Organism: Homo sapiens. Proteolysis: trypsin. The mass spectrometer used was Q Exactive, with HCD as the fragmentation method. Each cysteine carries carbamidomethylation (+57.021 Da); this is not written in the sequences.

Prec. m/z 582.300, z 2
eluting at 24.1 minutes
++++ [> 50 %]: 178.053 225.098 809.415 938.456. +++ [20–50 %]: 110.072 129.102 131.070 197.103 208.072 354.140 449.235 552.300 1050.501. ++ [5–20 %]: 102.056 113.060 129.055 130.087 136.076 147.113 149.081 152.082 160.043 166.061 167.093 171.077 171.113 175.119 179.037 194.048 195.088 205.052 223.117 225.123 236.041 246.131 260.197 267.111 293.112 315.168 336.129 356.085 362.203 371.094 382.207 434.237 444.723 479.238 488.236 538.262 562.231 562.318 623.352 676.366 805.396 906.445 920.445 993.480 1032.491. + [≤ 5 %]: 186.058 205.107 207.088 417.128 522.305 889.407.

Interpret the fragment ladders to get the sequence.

The precursor ion (m/z 582.300, charge 2+) has a neutral mass of 1162.585 Da.

Beginning at water plus a proton (19.018), read the y ions from the C-terminus:
y1 147.113: +128.095 = K
y3 362.203: +215.090 = possibly N + T, or Q + S
y4 449.235: +87.032 = S
y5 562.318: +113.083 = L/I
y6 676.366: +114.048 = N
y7 805.396: +129.030 = E
y8 906.445: +101.049 = T
y9 993.480: +87.035 = S
y10 1050.501: +57.021 = G
The whole peptide (MH+) lies 113.09 above the last y ion, matching L/I

b ions: N-terminus first, starting mass one proton (1.007):
b2 171.113: +170.106 = possibly A + V, or G + L/I
b(n) 488.236: +317.123 = possibly M + W

Partial sequence: LGSTENLS{215.090}K. I and L are not distinguished.

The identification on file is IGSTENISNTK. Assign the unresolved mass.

- NT: calculated 215.091, observed 215.090
The whole peptide comes to 1162.583 Da, against 1162.585 measured.

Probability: 99%
Annotation:
1050.50 y10
449.24 y4
129.10 y1-H2O
676.37 y6
171.11 b2
805.40 y7
906.45 y8
993.48 y9
147.11 y1
562.32 y5
1032.49 y10-H2O
444.72 y8-H2O²⁺
102.06 Imm-E
362.20 y3
488.24 b5
315.17 int(NIS)
130.09 y1-NH3
Further peaks fit a co-eluting peptide: SHEGETAYIR, charge 2, m/z 581.78; its peaks: y1 175.12, b2 225.10, b3 354.14, y4 522.31, y5 623.35, y7 809.42, y8 938.46